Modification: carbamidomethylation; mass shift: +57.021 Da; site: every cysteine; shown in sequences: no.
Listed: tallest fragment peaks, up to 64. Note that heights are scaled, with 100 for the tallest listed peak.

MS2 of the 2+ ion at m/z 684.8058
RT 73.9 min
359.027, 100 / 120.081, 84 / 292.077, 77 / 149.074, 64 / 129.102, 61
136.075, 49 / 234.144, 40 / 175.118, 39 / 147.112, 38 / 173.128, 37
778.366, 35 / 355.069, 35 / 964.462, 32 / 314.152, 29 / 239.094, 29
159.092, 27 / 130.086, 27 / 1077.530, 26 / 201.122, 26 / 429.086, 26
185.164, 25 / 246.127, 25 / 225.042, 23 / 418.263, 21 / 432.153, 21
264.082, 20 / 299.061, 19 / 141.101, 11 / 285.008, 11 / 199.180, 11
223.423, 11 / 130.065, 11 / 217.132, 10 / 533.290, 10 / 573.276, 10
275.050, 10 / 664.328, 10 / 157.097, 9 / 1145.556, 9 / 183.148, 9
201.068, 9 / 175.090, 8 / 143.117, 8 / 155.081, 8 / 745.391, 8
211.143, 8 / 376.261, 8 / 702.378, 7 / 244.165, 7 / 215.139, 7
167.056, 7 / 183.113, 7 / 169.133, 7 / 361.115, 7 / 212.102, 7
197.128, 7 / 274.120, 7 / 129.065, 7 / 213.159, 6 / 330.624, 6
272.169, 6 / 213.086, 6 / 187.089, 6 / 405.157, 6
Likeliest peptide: MCLWNMDAISK
Match probability: 99%
Chemical formula: C58H93N15O17S3
Intensity explained: 34%
Bond coverage: 8 of 10
Precursor neutral mass: 1367.597 Da
Stretches of unproven order: M1-C2, A8-I9
Peak annotations: 129.102 [y1-H2O+], 130.086 [y1-NH3+], 147.112 [y1+], 159.092 [immonium W], 234.144 [y2+], 264.082 [a2+], 292.077 [b2+], 361.115 [int NMD], 405.157 [b3+], 418.263 [y4+], 432.153 [int NMDA], 533.290 [y5+], 664.328 [y6+], 778.366 [y7+], 964.462 [y8+], 1077.530 [y9+]

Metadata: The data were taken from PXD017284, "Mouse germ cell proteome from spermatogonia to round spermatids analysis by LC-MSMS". The sample derives from Mus musculus. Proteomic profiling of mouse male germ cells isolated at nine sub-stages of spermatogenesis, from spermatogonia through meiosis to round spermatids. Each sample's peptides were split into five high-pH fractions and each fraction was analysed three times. The sample: material: male germ cells; fraction: fraction 4. Proteins were cut into peptides with trypsin. The spectra come from Q Exactive HF, and fragmentation was by HCD.